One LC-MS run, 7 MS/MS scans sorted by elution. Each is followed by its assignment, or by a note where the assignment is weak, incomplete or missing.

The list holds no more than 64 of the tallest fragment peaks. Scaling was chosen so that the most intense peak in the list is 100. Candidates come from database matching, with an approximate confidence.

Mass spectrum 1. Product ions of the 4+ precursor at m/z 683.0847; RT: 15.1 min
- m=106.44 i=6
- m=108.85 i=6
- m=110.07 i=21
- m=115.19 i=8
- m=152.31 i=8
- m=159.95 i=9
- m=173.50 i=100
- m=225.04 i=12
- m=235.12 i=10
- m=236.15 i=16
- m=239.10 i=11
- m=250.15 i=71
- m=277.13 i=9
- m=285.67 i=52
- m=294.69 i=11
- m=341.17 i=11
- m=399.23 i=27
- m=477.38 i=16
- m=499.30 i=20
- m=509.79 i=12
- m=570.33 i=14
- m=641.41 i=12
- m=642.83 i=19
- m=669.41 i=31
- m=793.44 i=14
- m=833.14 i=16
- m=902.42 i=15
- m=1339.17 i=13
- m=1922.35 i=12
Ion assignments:
b2^2+	250.15
b3^2+	285.67
b4	669.41
b5^2+	399.23
imm. H	110.07
b2	499.30
y8^2+	642.83
y13^2+	902.42
b3	570.33
a4	641.41
y2^2+	294.69
Candidate sequences:
1) (+304.21)-GHAVQETDDTSHQEAAC(+57.02)HK(+304.21) - fairly confident
Elemental formula: C100[13C]14H179N31[15N]4O40S | Calculated monoisotopic mass: 2728.3120 Da | Protein's organism: Bos taurus | Order taken from the database: G1-H2, T7-S11, H12-C17, H18-K19

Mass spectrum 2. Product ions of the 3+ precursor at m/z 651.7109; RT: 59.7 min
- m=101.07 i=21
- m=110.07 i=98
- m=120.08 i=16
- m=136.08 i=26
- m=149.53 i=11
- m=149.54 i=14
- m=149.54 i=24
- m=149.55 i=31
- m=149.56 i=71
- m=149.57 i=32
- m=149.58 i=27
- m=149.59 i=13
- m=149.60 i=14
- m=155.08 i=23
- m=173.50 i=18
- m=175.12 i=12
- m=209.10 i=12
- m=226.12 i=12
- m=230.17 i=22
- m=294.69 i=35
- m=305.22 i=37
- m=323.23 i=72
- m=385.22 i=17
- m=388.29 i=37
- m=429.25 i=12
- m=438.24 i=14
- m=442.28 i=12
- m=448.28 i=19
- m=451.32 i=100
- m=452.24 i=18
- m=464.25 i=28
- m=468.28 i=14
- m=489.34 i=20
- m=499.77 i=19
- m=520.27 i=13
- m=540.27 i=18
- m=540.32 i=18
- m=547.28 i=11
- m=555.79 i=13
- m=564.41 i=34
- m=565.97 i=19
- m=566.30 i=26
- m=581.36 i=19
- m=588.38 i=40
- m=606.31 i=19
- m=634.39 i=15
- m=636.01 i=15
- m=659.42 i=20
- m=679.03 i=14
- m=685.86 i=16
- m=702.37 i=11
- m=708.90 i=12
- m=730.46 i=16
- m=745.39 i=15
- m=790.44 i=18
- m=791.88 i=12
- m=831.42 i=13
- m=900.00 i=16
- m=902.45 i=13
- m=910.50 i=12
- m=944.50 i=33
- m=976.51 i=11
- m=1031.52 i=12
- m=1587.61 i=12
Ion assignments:
y1	451.32
imm. H	110.07
y2	588.38
intact tag	305.22
y2^2+	294.69
y3	659.42
y4	730.46
imm. F	120.08
b3	634.39
b6^2+	520.27
b7^2+	555.79
b5	910.50
b7-NH3^2+	547.28
Candidate sequences:
1) K(+304.21)SNFEEALAAHK(+304.21) - fairly confident
Elemental formula: C75[13C]14H143N19[15N]4O25 | Calculated monoisotopic mass: 1952.0977 Da | Protein's organism: Mus musculus | Order taken from the database: K1-N3, F4-E5

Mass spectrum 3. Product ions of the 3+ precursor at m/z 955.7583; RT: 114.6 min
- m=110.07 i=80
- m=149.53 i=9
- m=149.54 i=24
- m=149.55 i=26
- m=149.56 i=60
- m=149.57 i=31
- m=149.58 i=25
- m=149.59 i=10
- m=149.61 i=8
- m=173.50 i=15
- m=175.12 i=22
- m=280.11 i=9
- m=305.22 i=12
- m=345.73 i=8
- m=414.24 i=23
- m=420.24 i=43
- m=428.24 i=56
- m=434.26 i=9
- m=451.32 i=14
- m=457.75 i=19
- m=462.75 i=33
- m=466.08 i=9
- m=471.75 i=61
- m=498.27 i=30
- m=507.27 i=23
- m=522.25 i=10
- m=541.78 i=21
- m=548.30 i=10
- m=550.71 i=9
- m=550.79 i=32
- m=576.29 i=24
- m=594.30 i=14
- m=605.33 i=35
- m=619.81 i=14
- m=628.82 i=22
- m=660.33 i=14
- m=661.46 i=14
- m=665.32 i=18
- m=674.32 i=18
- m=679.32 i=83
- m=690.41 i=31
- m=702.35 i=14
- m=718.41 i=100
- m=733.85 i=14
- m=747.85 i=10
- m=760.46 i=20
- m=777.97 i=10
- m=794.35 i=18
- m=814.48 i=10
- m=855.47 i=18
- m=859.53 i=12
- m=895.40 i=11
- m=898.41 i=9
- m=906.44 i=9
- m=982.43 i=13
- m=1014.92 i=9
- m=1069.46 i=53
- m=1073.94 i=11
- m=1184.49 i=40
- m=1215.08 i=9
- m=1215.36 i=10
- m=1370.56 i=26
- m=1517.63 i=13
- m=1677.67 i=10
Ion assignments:
b5	718.41
y6	679.32
imm. H	110.07
b7^2+	471.75
b6^2+	428.24
y10	1069.46
b1	420.24
y11	1184.49
b4	605.33
b7-H2O^2+	462.75
b9^2+	550.79
a5	690.41
b8-H2O^2+	498.27
y12	1370.56
b8^2+	507.27
y1	175.12
b9-H2O^2+	541.78
y7	794.35
b11-H2O^2+	665.32
b6	855.47
b11^2+	674.32
b10^2+	594.30
y9	982.43
y13	1517.63
intact tag	305.22
y8	895.40
y19^2+	1073.94
b12^2+	747.85
y14	1677.67
b3	548.30
b14^2+	898.41
Candidate sequences:
1) (+304.21)-N(+0.98)GAGLHSASSC(+57.02)FWDSSTDGSC(+57.02)TVR with an M+1 precursor - fairly confident
Elemental formula: C111[13C]7H179N33[15N]2O44S2 | Calculated monoisotopic mass: 2863.2462 Da | Order taken from the database: G2-A3, G19-V23

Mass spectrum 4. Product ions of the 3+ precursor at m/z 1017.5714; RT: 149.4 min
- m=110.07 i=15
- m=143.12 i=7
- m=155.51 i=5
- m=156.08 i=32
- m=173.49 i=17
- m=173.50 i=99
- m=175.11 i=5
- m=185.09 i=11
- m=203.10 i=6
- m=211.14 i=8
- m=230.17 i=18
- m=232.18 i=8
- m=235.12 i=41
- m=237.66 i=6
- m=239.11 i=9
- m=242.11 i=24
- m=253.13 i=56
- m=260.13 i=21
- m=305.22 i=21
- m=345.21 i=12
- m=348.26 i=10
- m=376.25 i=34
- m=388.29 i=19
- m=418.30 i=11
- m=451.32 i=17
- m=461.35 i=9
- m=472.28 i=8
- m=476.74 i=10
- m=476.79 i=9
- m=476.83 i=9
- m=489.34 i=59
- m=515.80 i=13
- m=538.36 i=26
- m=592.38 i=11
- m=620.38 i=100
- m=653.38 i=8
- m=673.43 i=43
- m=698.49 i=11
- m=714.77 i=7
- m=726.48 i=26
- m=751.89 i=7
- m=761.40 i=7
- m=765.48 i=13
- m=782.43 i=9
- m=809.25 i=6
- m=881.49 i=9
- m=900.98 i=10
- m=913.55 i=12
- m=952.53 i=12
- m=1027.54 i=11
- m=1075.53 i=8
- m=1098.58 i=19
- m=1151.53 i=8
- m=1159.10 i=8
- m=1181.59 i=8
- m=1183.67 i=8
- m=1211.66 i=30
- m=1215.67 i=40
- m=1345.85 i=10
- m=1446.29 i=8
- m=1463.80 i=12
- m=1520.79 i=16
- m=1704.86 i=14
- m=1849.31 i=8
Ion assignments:
b3	620.38
b2	489.34
b7^2+	673.43
y18^2+	1215.67
b1	376.25
y2	538.36
internal-PPVK(+304.21)	726.48
internal-SPG	242.11
intact tag	305.22
internal-TSA	260.13
y1	451.32
y12	1520.79
y14	1704.86
b9^2+	765.48
b6	913.55
y6	952.53
a3	592.38
a1	348.26
b7	1345.85
y4	782.43
a2	461.35
y5	881.49
y3	653.38
y12-H2O^2+	751.89
Candidate sequences:
1) (+304.21)-ALMPPVK(+304.21)PSPGPETSAVEDSK(+304.21) with an M+1 precursor - confident
Elemental formula: C117[13C]21H228N26[15N]6O41S | Calculated monoisotopic mass: 3048.6987 Da | Protein's organism: Mus musculus | Order taken from the database: P4-V6, P8-S9, P10-S15

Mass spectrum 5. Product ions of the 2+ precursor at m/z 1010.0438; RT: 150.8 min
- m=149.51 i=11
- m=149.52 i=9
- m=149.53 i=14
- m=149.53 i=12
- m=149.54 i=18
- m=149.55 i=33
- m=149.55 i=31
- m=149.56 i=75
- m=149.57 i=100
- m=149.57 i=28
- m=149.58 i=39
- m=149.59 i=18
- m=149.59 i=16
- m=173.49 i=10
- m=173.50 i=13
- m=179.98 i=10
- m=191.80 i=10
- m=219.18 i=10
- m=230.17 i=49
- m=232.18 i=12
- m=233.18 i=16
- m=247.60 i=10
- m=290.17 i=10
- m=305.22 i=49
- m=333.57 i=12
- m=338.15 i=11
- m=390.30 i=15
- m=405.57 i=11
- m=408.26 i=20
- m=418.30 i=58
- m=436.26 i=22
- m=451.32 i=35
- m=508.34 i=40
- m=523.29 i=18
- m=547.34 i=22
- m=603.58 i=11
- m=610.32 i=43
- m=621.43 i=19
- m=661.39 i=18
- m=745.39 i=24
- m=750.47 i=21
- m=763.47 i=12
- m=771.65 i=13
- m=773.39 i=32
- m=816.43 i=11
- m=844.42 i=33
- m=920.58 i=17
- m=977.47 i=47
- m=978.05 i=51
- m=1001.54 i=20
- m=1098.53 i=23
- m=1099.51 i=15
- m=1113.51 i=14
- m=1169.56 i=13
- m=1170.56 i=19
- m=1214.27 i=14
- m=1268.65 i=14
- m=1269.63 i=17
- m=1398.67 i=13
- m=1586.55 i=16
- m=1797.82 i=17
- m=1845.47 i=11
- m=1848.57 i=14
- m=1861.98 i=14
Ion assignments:
b1	418.30
intact tag	305.22
y2	508.34
y1	451.32
b2	547.34
y4	750.47
precursor-NH3^2+	1001.54
y3	621.43
b7	1170.56
b3	661.39
b8	1269.63
y6	920.58
a1	390.30
b6	1099.51
b9	1398.67
Candidate sequences:
1) (+304.21)-LENC(+57.02)N(+0.98)YAVELGK(+304.21) - leaning
2) (+304.21)-IENC(+57.02)N(+0.98)YAVELGK(+304.21) - doubtful
3) (+304.21)-IENC(+57.02)NYAVELGK(+304.21) with an M+1 precursor - doubtful

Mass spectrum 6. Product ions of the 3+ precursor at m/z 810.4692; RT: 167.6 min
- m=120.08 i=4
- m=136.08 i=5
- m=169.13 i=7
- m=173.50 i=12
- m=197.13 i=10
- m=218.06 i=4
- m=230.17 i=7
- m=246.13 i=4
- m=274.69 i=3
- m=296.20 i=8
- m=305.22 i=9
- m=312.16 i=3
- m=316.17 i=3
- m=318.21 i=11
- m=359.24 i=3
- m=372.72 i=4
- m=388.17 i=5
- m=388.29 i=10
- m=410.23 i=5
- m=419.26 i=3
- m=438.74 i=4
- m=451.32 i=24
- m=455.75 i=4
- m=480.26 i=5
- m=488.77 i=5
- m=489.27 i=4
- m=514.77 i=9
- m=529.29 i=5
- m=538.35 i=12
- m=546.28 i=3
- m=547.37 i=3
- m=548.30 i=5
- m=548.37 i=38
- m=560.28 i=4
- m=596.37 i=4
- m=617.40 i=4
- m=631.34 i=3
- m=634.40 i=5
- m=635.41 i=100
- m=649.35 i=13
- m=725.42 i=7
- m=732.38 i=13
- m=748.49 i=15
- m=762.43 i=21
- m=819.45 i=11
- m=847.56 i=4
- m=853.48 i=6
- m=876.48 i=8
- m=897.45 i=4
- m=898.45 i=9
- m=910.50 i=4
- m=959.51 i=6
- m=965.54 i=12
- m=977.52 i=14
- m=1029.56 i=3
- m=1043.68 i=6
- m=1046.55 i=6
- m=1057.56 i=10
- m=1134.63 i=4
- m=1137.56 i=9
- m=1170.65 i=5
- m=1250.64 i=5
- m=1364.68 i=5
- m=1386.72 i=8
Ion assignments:
y3	635.41
y2	548.37
y1	451.32
y4	748.49
y3^2+	318.21
b6	1057.56
internal-PV	197.13
intact tag	305.22
internal-PVV	296.20
b9	1386.72
internal-PV-CO	169.13
b3	725.42
b4	853.48
y7	1043.68
b6^2+	529.29
b7	1170.65
imm. Y	136.08
b2	596.37
b5	910.50
imm. F	120.08
y5	847.56
b5^2+	455.75
y3-H2O	617.40
internal-DPV	312.16
y2^2+	274.69
Candidate sequences:
1) K(+304.21)YEQGFITDPVVLSPK(+304.21) - fairly confident
Elemental formula: C101[13C]14H183N21[15N]4O31 | Calculated monoisotopic mass: 2428.3863 Da | Protein's organism: Mus musculus | Order taken from the database: K1-Y2, T8-D9, P10-V11

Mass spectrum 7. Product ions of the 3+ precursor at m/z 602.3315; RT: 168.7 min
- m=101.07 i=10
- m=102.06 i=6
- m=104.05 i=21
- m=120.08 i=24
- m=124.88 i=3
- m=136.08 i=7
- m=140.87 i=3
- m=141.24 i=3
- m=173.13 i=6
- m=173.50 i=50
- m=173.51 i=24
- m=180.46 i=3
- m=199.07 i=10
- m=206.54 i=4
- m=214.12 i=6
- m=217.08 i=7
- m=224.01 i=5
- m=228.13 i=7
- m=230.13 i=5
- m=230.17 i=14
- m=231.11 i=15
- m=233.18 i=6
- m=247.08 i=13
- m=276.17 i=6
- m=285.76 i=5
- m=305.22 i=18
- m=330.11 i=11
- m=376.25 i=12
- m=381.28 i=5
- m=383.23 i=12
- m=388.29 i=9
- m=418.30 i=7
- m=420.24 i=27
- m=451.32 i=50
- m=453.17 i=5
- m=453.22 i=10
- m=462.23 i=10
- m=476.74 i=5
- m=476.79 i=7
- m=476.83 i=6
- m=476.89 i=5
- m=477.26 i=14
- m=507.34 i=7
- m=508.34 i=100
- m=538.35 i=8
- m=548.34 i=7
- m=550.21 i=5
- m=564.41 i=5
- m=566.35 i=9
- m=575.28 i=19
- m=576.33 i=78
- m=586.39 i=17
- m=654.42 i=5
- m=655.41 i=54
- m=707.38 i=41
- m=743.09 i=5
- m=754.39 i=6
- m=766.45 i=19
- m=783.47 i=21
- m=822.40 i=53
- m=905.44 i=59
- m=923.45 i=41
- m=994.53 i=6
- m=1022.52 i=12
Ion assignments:
y2	508.34
b3	576.33
b6-H2O	905.44
y3	655.41
b5	822.40
y1	451.32
b6	923.45
b4	707.38
b1	420.24
imm. F	120.08
imm. M	104.05
y4	783.47
y4-NH3	766.45
intact tag	305.22
b2	477.26
internal-MD	247.08
b7	1022.52
internal-DT-H2O	199.07
imm. Q	101.07
internal-DT	217.08
internal-VQ	228.13
a3	548.34
a7	994.53
Candidate sequences:
1) (+304.21)-N(+0.98)GVMDTVQFGK(+304.21) - confident
Elemental formula: C67[13C]14H131N15[15N]4O24S | Calculated monoisotopic mass: 1803.9686 Da | Protein's organism: Mus musculus | Order taken from the database: none

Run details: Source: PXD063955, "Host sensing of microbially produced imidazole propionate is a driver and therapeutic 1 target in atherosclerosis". Sampled organism(s): Mus musculus. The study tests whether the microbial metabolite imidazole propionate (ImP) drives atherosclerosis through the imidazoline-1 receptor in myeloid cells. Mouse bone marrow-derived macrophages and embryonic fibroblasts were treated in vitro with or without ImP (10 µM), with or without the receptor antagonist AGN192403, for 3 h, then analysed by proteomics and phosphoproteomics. Peptides were generated by digestion with trypsin. Acquired on Orbitrap Fusion with HCD.